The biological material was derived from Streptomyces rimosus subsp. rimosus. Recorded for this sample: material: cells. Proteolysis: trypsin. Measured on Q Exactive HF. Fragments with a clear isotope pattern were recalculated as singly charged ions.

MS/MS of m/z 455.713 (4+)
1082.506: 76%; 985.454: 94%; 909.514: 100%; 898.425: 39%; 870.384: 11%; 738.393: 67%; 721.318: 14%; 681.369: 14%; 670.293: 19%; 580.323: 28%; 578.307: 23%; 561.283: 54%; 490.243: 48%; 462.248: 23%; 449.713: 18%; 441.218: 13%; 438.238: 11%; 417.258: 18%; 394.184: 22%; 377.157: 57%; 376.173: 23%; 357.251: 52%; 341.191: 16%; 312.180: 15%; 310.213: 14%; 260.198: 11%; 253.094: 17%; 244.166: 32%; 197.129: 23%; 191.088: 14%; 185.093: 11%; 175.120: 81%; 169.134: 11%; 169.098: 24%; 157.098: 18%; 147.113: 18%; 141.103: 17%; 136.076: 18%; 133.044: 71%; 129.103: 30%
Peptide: QQHIAC(+57.02)PSC(+57.02)GTYNKR 0.99
PTMs: carbamidomethylation on C6 and carbamidomethylation on C9 | Backbone bonds with an ion: 10 of 14 | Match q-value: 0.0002 | Protein: Large ribosomal subunit protein bL32 (rpmF, A0ABY3YXE6) | Protein's organism: Streptomyces rimosus | Observed mass: 1818.823 Da | Order not shown by the fragments: Q1-H3, I4-A5, N13-K14
Matched peaks:
| m/z | ion |
|---|---|
| 133.044 | Imm-C(cam) |
| 136.076 | Imm-Y |
| 157.098 | int PS-CO |
| 175.120 | y1 |
| 185.093 | int PS |
| 341.191 | y5(2+) |
| 376.173 | b3-H2O |
| 377.157 | b3-NH3 |
| 394.184 | b3 |
| 417.258 | y3 |
| 449.713 | y7(2+) |
| 490.243 | b4-NH3 |
| 561.283 | b5-NH3 |
| 578.307 | b5 |
| 580.323 | y4 |
| 681.369 | y5 |
| 738.393 | y6 |
| 898.425 | y7 |
| 985.454 | y8 |
| 1082.506 | y9 |